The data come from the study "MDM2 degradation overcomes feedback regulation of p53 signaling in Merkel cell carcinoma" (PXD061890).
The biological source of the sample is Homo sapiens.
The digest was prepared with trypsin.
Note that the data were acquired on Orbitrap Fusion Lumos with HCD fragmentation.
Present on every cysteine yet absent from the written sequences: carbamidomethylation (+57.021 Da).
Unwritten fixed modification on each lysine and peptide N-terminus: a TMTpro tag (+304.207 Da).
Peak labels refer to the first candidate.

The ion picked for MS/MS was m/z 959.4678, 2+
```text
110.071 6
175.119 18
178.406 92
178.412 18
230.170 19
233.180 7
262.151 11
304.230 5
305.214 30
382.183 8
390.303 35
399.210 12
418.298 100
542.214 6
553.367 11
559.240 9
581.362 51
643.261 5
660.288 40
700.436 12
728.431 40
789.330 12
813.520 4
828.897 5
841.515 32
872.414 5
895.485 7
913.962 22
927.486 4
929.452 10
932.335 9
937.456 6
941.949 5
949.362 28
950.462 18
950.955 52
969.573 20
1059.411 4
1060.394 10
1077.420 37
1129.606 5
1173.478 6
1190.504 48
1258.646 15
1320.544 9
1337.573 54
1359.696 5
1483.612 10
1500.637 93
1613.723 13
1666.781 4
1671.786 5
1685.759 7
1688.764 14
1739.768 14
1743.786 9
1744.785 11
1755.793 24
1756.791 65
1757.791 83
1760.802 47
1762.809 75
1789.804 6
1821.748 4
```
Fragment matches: 175.119: y1 +R, 262.151: y2 +S, 399.210: y3 +H, 559.240: y4 +C, 660.288: y5 +T, 789.330: y6 +E, 949.362: y7 +C, 1077.420: y8 +Q, 1190.504: y9 +L, 1337.573: y10 +F, 1500.637: y11 +Y, 418.298: b1 +L, 581.362: b2 +Y, 728.431: b3 +F, 841.515: b4 +L, 969.573: b5 +Q, 1129.606: b6 +C, 1258.646: b7 +E, 1359.696: b8 +T, 828.897: b10²⁺ +CH, 872.414: b11²⁺ +S, 382.183: y3-NH3, 542.214: y4-NH3, 643.261: y5-NH3, 932.335: y7-NH3, 1059.411: y8-H2O, 1060.394: y8-NH3, 1173.478: y9-NH3, 1320.544: y10-NH3, 1483.612: y11-NH3, 390.303: a1, 553.367: a2, 700.436: a3, 813.520: a4, 950.462: parent-H2O²⁺, 950.955: parent-NH3²⁺, 110.071: immonium H, 305.214: cleaved tag
Rank 1: LYFLQCETCHSR 99%
Modifications: only the fixed ones | Calculated monoisotopic mass: 1916.9198 Da | Share of listed intensity explained: 60% | Cleavages seen: 11 of 11 | From protein: Eukaryotic translation initiation factor 2 subunit 2 (EIF2S2, P20042) | Protein's organism: Homo sapiens